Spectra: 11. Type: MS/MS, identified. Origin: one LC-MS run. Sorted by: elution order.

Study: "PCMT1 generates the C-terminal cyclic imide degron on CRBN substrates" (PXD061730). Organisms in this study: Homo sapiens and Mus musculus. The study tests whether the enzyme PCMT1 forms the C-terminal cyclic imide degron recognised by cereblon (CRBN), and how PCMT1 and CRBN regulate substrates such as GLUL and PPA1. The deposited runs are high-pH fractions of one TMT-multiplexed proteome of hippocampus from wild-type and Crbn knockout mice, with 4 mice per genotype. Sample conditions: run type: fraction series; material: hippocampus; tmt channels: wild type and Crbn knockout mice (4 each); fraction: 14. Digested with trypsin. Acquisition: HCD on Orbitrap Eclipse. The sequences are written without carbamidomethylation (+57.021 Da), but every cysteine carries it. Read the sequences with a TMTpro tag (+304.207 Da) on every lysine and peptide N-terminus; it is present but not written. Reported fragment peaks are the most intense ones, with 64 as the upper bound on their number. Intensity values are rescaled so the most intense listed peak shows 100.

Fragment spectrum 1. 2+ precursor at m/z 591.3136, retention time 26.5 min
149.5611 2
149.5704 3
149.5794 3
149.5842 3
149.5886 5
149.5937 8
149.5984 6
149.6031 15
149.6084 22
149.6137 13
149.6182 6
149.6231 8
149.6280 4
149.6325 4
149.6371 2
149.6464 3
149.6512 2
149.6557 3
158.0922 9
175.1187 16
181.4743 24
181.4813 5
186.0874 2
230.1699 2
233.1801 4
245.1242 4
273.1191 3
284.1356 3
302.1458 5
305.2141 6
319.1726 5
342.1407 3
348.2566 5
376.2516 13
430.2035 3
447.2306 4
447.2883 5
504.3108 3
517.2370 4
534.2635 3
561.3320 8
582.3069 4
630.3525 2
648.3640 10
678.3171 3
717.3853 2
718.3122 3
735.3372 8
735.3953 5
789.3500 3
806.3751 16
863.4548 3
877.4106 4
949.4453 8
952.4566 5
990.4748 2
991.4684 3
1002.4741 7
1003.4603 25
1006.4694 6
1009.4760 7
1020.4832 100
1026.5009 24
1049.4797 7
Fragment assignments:
175.1187 y1
319.1726 y3
447.2306 y4
534.2635 y5
678.3171 y7
735.3372 y8
806.3751 y9
376.2516 b1
447.2883 b2
504.3108 b3
561.3320 b4
648.3640 b5
735.3953 b6
863.4548 b7
158.0922 y1-NH3
245.1242 y2-NH3
302.1458 y3-NH3
430.2035 y4-NH3
517.2370 y5-NH3
718.3122 y8-NH3
789.3500 y9-NH3
630.3525 b5-H2O
717.3853 b6-H2O
990.4748 b9-NH3
348.2566 a1
582.3069 precursor-H2O++
186.0874 internal AGG
273.1191 internal SQG
305.2141 cleaved tag
Hits: {"AAGGSSQGSR": 0.99}

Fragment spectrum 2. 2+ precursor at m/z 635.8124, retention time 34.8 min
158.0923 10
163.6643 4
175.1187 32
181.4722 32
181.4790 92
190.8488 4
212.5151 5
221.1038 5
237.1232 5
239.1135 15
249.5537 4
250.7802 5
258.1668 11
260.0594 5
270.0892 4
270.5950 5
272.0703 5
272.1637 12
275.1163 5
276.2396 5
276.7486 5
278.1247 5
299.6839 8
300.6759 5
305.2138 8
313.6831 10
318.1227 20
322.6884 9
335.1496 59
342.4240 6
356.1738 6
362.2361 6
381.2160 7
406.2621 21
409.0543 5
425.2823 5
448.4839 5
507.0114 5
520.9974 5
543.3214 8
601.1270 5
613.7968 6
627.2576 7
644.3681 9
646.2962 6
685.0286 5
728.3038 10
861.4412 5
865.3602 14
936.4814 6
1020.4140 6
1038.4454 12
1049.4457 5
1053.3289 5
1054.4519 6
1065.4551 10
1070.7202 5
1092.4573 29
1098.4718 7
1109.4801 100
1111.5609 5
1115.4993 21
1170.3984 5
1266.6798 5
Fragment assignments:
175.1187 y1
335.1496 y2
627.2576 y4
728.3038 y5
865.3602 y6
406.2621 b1
543.3214 b2
644.3681 b3
936.4814 b5
158.0923 y1-NH3
318.1227 y2-NH3
305.2138 cleaved tag
Hits: {"THTYECR": 0.98}

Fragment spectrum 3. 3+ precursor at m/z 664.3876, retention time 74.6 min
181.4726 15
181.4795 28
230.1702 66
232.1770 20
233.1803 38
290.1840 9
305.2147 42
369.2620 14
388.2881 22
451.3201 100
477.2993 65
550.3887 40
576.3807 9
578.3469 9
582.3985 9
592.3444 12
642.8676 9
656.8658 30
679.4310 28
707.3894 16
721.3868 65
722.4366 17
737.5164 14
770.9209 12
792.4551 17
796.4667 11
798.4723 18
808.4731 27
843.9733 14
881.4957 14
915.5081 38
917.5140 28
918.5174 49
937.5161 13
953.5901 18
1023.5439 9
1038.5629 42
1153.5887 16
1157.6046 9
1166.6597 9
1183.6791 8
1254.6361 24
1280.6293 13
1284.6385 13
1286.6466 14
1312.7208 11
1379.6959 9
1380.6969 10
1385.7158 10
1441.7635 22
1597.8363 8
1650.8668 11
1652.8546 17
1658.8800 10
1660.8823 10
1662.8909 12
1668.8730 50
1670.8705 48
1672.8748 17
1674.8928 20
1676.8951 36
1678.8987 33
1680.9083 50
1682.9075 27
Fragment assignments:
451.3201 y1
550.3887 y2
679.4310 y3
808.4731 y4
937.5161 y5
1038.5629 y6
1153.5887 y7
1254.6361 y8
737.5164 b1
369.2620 b1++
953.5901 b3
477.2993 b3++
1183.6791 b5
592.3444 b5++
1312.7208 b6
656.8658 b6++
1441.7635 b7
721.3868 b7++
770.9209 b8++
1166.6597 b5-NH3
305.2147 cleaved tag
Hits: {"KTDTEEEVK": 0.99}

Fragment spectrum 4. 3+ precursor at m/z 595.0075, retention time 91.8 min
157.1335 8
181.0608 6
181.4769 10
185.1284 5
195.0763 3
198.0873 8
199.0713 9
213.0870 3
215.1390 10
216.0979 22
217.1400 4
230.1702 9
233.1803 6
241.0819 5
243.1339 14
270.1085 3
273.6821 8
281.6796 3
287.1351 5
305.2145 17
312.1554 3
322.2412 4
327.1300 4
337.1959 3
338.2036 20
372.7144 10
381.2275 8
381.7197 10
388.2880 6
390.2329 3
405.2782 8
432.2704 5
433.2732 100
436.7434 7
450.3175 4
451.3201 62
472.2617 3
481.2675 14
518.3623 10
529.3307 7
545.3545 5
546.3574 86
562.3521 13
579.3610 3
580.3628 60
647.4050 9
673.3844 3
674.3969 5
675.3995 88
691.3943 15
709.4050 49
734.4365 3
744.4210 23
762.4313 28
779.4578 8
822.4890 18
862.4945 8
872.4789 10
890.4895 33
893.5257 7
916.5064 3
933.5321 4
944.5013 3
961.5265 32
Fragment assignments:
451.3201 y1
580.3628 y2
709.4050 y3
822.4890 y4
893.5257 y5
433.2732 b1
546.3574 b2
675.3995 b3
762.4313 b4
890.4895 b5
961.5265 b6
562.3521 y2-H2O
281.6796 y2-H2O++
691.3943 y3-H2O
529.3307 b2-NH3
744.4210 b4-H2O
872.4789 b5-H2O
944.5013 b6-NH3
405.2782 a1
518.3623 a2
647.4050 a3
734.4365 a4
862.4945 a5
933.5321 a6
157.1335 internal AL-CO
185.1284 internal AL
198.0873 internal SQ-H2O
215.1390 internal LE-CO
216.0979 internal SQ
243.1339 internal LE
287.1351 internal SQA
305.2145 cleaved tag
Hits: {"QLESQALEEK": 0.99}

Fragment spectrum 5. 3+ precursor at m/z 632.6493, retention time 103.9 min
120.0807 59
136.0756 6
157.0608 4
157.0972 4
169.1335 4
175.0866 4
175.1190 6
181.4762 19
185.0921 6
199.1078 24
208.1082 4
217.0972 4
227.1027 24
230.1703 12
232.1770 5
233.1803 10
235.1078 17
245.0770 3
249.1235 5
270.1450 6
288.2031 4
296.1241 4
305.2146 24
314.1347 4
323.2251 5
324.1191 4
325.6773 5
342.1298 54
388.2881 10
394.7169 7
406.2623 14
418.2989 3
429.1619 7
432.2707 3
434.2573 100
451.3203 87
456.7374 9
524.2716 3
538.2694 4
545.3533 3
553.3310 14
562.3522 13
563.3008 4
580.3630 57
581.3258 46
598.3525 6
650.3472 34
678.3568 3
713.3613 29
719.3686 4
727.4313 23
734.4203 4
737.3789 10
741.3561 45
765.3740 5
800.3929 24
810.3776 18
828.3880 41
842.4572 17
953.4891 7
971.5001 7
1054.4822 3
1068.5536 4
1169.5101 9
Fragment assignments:
451.3203 y1
580.3630 y2
727.4313 y3
842.4572 y4
971.5001 y5
1068.5536 y6
434.2573 b1
581.3258 b2
741.3561 b3
828.3880 b4
1054.4822 b6
1169.5101 b7
562.3522 y2-H2O
953.4891 y5-H2O
810.3776 b4-H2O
406.2623 a1
553.3310 a2
713.3613 a3
800.3929 a4
157.0972 internal SP-CO
185.0921 internal SP
199.1078 internal PE-CO
227.1027 internal PE
245.0770 internal ED
296.1241 internal SPE-H2O
314.1347 internal SPE
324.1191 internal PED-H2O
342.1298 internal PED
429.1619 internal SPED
120.0807 imm F
305.2146 cleaved tag
Hits: {"EFCSPEDFEK": 0.99}

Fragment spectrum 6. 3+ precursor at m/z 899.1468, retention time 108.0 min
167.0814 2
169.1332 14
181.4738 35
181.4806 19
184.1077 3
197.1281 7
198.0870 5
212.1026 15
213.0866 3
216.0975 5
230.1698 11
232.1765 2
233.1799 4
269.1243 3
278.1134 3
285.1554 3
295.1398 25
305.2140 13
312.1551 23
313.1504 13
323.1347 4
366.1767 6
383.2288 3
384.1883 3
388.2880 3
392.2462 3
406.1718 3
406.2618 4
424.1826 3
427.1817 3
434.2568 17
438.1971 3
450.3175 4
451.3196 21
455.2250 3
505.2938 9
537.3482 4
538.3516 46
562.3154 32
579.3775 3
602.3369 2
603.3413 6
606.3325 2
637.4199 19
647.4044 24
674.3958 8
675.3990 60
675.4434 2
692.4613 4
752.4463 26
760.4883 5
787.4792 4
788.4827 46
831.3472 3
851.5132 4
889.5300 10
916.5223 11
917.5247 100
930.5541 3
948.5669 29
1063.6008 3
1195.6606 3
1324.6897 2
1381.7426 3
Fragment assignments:
451.3196 y1
538.3516 y2
637.4199 y3
752.4463 y4
851.5132 y5
948.5669 y6
1063.6008 y7
1324.6897 y10
434.2568 b1
505.2938 b2
562.3154 b3
675.3990 b4
788.4827 b5
917.5247 b6
930.5541 y6-H2O
406.2618 a1
647.4044 a4
760.4883 a5
889.5300 a6
169.1332 internal PV-CO
184.1077 internal PN-CO
197.1281 internal PV
198.0870 internal NT-H2O
212.1026 internal PN
213.0866 internal DP
216.0975 internal NT
295.1398 internal PNT-H2O
312.1551 internal DPV
313.1504 internal PNT
384.1883 internal PNTA
427.1817 internal DPVD
455.2250 internal PNTAA
305.2140 cleaved tag
Hits: {"EAGLLEPNTAASSSDPVDVSK": 0.99}

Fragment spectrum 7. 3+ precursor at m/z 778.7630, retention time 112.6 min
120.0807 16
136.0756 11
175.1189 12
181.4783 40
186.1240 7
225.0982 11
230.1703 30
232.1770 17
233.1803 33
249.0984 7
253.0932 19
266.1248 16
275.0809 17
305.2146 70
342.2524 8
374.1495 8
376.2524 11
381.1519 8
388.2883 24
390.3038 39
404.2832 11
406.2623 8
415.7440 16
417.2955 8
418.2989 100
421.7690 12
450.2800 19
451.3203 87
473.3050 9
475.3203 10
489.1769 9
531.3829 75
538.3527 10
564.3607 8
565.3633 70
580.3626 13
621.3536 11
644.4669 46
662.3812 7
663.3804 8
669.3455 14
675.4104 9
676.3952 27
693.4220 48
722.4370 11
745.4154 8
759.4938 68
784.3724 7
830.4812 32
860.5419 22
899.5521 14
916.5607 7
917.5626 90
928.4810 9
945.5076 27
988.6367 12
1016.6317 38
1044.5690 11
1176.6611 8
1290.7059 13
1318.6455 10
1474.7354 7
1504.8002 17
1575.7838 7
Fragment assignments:
451.3203 y1
565.3633 y2
693.4220 y3
830.4812 y4
415.7440 y4++
945.5076 y5
1044.5690 y6
1318.6455 y8
1474.7354 y10
1575.7838 y11
418.2989 b1
531.3829 b2
644.4669 b3
759.4938 b4
860.5419 b5
917.5626 b6
1016.6317 b7
1176.6611 b8
1290.7059 b9
1504.8002 b11
675.4104 y3-H2O
676.3952 y3-NH3
928.4810 y5-NH3
899.5521 b6-H2O
390.3038 a1
988.6367 a7
225.0982 internal DH-CO
253.0932 internal DH
266.1248 internal HQ
275.0809 internal CN
374.1495 internal VCN
381.1519 internal DHQ
489.1769 internal CNVD
305.2146 cleaved tag
Hits: {"LLLDTGVCNVDHQNK": 0.99}

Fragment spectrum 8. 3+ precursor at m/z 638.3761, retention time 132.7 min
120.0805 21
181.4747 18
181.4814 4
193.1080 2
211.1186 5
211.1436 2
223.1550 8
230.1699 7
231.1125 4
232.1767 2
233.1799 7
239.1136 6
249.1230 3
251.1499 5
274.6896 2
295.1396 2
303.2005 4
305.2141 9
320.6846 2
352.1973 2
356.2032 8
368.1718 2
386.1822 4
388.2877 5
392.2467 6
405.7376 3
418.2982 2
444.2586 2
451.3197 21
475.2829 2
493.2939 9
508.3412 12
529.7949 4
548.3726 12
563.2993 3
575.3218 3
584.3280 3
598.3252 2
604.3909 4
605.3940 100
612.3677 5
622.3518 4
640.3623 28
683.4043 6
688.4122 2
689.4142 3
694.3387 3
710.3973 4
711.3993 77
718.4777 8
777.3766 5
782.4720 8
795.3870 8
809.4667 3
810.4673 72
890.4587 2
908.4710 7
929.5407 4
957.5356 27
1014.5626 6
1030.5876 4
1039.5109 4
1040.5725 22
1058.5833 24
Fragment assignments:
451.3197 y1
508.3412 y2
605.3940 y3
303.2005 y3++
718.4777 y4
392.2467 b1
493.2939 b2
640.3623 b3
711.3993 b4
810.4673 b5
957.5356 b6
1058.5833 b7
598.3252 b8++
475.2829 b2-H2O
622.3518 b3-H2O
1040.5725 b7-H2O
612.3677 a3
683.4043 a4
782.4720 a5
929.5407 a6
1030.5876 a7
211.1186 internal TH-CO
211.1436 internal LP
223.1550 internal HL-CO
231.1125 internal TF-H2O
239.1136 internal TH
249.1230 internal TF
251.1499 internal HL
352.1973 internal THL
368.1718 internal FTH-H2O
386.1822 internal FTH
120.0805 imm F
305.2141 cleaved tag
Hits: {"STFAVFTHLPGK": 0.99}

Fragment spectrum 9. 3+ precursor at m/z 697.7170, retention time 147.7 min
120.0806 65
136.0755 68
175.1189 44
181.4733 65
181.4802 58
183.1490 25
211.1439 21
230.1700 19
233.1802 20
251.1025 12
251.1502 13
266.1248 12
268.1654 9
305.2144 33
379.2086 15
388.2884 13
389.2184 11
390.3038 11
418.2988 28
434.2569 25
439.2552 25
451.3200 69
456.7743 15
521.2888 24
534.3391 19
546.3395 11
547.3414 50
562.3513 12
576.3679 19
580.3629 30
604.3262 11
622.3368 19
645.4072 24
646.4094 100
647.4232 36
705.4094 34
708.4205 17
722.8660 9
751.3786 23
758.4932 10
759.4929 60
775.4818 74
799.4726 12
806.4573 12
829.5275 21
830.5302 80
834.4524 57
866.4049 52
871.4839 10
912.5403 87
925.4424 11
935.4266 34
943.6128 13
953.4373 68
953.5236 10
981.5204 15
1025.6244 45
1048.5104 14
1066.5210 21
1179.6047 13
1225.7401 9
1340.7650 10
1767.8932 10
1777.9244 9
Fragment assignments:
175.1189 y1
534.3391 y4
647.4232 y5
775.4818 y6
912.5403 y7
456.7743 y7++
1025.6244 y8
1225.7401 y10
1340.7650 y11
521.2888 b2
622.3368 b3
751.3786 b4
866.4049 b5
953.4373 b6
1066.5210 b7
1179.6047 b8
722.8660 b10++
604.3262 b3-H2O
935.4266 b6-H2O
1048.5104 b7-H2O
925.4424 a6
379.2086 internal LHQ
389.2184 internal QLF
120.0806 imm F
305.2144 cleaved tag
Hits: {"SETEDSILHQLFIVR": 0.99}
Probably mixed in: ELVLALYDYQEK/3 at m/z 698.07, with y1 451.3200, b2 547.3414, y2 580.3629, b3 646.4094, y3 708.4205, b4 759.4929, b5 830.5302, y4 871.4839, b6 943.6128

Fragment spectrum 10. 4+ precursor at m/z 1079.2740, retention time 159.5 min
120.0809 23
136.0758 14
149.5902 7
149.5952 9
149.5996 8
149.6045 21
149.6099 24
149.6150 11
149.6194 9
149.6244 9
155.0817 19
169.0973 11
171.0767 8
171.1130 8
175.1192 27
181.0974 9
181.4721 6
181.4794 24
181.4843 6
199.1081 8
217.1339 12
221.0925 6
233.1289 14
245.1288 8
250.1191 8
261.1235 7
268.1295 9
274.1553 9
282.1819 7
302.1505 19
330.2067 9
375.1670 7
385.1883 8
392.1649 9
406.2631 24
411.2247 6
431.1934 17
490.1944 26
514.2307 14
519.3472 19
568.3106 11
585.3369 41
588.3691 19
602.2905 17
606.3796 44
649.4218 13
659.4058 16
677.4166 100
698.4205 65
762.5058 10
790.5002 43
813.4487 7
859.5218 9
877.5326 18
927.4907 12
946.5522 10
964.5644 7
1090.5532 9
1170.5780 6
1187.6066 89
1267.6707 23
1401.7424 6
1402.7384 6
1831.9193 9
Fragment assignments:
175.1192 y1
585.3369 y5
698.4205 y6
813.4487 y7
927.4907 y8
1090.5532 y9
1187.6066 y10
1401.7424 y12
1831.9193 y16
406.2631 b1
519.3472 b2
606.3796 b3
677.4166 b4
790.5002 b5
877.5326 b6
964.5644 b7
1267.6707 b10
568.3106 y5-NH3
1170.5780 y10-NH3
588.3691 b3-H2O
659.4058 b4-H2O
859.5218 b6-H2O
946.5522 b7-H2O
649.4218 a4
762.5058 a5
155.0817 internal GP
169.0973 internal PA
171.1130 internal PT-CO
181.0974 internal PT-H2O
199.1081 internal PT
217.1339 internal PF-CO
233.1289 internal PY-CO
245.1288 internal PF
261.1235 internal PY
282.1819 internal LPA
302.1505 internal FGP
375.1670 internal PYN
392.1649 internal PFM[+15.9949]
411.2247 internal PALE
431.1934 internal PGFE
490.1944 internal PYND
120.0809 imm F
136.0758 imm Y
1402.7384 y12 iso1
Hits: {"TLSAISSSTDPTSYDGFGPFM[+15.9949]PGFETIPYNDLPALER": 0.90}

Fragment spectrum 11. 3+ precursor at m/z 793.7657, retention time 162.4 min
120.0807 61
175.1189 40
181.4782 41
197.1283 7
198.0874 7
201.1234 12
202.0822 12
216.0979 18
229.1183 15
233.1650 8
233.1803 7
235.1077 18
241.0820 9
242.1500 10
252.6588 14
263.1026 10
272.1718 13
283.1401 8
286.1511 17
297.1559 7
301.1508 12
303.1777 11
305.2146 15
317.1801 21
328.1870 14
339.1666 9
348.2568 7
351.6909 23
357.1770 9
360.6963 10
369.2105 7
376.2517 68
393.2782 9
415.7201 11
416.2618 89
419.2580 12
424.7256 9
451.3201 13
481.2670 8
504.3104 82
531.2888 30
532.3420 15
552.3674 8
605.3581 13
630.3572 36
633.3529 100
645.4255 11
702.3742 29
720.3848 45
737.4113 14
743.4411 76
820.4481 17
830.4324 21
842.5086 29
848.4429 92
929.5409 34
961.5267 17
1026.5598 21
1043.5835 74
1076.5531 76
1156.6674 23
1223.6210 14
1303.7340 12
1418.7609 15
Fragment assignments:
175.1189 y1
303.1777 y2
416.2618 y3
531.2888 y4
630.3572 y5
743.4411 y6
842.5086 y7
929.5409 y8
1043.5835 y9
1156.6674 y10
1303.7340 y11
1418.7609 y12
376.2517 b1
504.3104 b2
633.3529 b3
720.3848 b4
848.4429 b5
961.5267 b6
1076.5531 b7
1223.6210 b8
286.1511 y2-NH3
1026.5598 y9-NH3
702.3742 b4-H2O
830.4324 b5-H2O
348.2568 a1
605.3581 a3
820.4481 a5
198.0874 internal SQ-H2O
201.1234 internal ID-CO
202.0822 internal NS
216.0979 internal SQ
229.1183 internal ID
235.1077 internal DF-CO
242.1500 internal QI
263.1026 internal DF
283.1401 internal NSV-H2O
301.1508 internal NSV
328.1870 internal IVD
357.1770 internal QID
120.0807 imm F
305.2146 cleaved tag
Hits: {"AQESQIDFLNSVIVDLQR": 0.99}